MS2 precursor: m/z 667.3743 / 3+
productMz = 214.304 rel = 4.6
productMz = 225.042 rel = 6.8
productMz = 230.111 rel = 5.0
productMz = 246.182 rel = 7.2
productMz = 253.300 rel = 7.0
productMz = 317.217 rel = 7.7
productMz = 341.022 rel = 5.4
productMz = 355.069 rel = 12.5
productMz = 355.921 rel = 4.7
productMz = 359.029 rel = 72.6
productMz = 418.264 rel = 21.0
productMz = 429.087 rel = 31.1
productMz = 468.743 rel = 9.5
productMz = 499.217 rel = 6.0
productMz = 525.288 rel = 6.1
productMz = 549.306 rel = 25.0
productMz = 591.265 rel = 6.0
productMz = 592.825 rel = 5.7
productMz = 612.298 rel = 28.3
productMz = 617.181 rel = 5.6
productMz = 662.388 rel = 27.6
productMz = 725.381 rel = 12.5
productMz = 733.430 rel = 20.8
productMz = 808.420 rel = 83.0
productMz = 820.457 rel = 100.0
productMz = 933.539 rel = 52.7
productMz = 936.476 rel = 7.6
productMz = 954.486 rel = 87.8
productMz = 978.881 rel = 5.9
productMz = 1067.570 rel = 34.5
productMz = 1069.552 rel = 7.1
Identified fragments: 246.182 y2, 317.217 y3, 418.264 y4, 549.306 y5, 662.388 y6, 733.430 y7, 820.457 y8, 933.539 y9, 612.298 b7, 725.381 b8, 954.486 b10, 1067.570 b11, 808.420 b9-18, 936.476 b10-18, 230.111 int TQ, 499.217 int PGATGD
Assignment: IPGATGDLTQLLSAIMTAVK 99%
Modified residues: none
Molecular formula: C88H154N22O28S
Error: -0.6 ppm
Share of listed intensity explained: 73%
Cleavages seen: 11 of 19
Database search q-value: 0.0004
Organism: Nematostella vectensis
Neutral mass: 1999.101 Da

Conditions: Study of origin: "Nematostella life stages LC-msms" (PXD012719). Sampled organism(s): Nematostella vectensis. Digestion enzyme: trypsin. The measurements were made on Q Exactive. Processing: isotope clusters collapsed and converted to charge 1; other peaks left as measured.